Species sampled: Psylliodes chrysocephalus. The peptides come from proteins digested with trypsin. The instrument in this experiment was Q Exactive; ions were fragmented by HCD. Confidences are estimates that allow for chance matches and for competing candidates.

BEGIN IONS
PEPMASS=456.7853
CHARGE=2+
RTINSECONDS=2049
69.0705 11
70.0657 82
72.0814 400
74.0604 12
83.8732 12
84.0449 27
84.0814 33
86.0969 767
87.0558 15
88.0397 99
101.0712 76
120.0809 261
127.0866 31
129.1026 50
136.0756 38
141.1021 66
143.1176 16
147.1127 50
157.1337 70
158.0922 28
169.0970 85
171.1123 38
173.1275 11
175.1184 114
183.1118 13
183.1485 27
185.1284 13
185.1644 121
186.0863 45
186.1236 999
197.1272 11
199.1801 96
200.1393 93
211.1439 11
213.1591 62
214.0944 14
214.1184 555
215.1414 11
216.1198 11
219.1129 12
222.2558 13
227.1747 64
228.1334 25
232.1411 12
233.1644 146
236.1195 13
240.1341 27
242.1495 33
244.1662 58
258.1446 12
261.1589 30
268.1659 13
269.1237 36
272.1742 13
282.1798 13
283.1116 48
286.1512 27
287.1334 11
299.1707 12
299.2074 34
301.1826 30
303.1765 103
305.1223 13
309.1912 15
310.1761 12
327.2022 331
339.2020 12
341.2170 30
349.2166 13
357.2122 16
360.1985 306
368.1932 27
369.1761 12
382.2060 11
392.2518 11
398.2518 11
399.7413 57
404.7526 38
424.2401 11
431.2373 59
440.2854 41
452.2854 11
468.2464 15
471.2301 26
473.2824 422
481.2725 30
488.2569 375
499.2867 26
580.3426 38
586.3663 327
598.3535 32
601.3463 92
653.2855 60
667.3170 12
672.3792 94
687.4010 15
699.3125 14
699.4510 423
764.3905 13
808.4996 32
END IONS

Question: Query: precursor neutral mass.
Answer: The expression (m/z − 1.00728) × 2 evaluates to 911.556 Da.

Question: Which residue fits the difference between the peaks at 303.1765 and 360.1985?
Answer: Difference 57.0220, in line with glycine (G) (residue mass 57.0215).

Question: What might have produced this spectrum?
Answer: NVLILGAGR
Certainty: 0.99

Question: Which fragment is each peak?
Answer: 72.0814: immonium V, 86.0969: immonium L/I, 87.0558: a1, 143.1176: internal LG-CO, 158.0922: y1-NH3, 171.1123: internal LG, 175.1184: y1, 185.1644: internal VL-CO, 186.0863: internal GAG, 186.1236: a2, 199.1801: internal LI-CO, 213.1591: internal VL, 214.1184: b2, 227.1747: internal LI, 232.1411: y2, 242.1495: internal LGA, 286.1512: y3-NH3, 299.1707: internal LGAG, 299.2074: a3, 303.1765: y3, 309.1912: b3-H2O, 310.1761: b3-NH3, 327.2022: b3, 360.1985: y4, 440.2854: b4, 473.2824: y5, 586.3663: y6, 699.4510: y7